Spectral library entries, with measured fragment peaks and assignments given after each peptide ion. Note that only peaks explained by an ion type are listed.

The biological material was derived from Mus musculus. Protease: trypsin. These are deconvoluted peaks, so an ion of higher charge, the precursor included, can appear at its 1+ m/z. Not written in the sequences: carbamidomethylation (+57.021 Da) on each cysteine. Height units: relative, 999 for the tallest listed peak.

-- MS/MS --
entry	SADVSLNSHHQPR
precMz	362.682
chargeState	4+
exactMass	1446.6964
    101.071:311 immonium Q
    110.072:738 immonium H
    112.087:254 immonium R-NH3
    131.082:740 a2+
    159.076:385 b2+
    175.119:999 y1+
    272.172:454 y2+
    274.104:328 b3+
    537.289:609 y4+
    674.349:581 y5+
    875.421:654 y7+
    1075.544:836 y9+
Estimated confidence: 0.99